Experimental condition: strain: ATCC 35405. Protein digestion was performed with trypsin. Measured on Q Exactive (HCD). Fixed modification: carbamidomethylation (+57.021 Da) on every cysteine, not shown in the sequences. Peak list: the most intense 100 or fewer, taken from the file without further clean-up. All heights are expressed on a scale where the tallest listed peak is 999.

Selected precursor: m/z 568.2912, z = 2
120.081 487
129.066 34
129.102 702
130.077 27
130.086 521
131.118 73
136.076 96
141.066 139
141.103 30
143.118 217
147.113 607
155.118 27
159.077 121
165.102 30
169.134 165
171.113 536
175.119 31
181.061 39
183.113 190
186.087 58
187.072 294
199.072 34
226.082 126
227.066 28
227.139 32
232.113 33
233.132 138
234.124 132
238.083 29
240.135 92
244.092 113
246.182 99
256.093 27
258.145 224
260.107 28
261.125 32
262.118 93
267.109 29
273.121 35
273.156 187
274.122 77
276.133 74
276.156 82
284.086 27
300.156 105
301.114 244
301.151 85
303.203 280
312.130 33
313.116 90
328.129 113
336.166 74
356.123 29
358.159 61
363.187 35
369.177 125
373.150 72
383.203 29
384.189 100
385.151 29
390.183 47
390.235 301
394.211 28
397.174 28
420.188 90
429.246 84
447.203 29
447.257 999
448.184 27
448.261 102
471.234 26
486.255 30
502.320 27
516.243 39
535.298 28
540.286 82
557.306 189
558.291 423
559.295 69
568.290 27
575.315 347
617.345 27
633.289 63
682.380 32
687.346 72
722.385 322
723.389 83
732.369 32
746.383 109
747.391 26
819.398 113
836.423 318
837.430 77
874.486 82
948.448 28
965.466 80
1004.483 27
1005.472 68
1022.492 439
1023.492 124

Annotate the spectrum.
y5: 447.26
y1-H2O: 129.10
y1: 147.11
b2: 171.11
y1-NH3: 130.09
immonium F: 120.08
y10: 1022.49
y6-NH3: 558.29
y6: 575.32
y7: 722.39
y8: 836.42
y4: 390.24
internal-GE: 187.07
y3: 303.20
internal-GEN: 301.11
a2: 143.12
y6-H2O: 557.31
internal-NF-CO: 234.12
internal-EN-H2O: 226.08
y10 isotope: 1023.49
internal-GE-CO: 159.08
internal-EN: 244.09
y8-NH3: 819.40
b3: 300.16
y5 isotope: 448.26
y2: 246.18
internal-NF: 262.12
internal-FQGS: 420.19
internal-GSGV: 301.15
y5-H2O: 429.25
y7 isotope: 723.39
y9: 965.47
y8 isotope: 837.43
internal-FQ: 276.13
y6-NH3 isotope: 559.30
y10-NH3: 1005.47
internal-QG: 186.09
internal-QGS: 273.12
y9-NH3: 948.45
b4-NH3: 397.17
prec++: 568.29
y10-H2O: 1004.48
internal-GENF: 448.18

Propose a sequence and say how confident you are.
LGENFQGSGVK
Est. probability: 0.99

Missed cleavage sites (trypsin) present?
Missed sites: 0.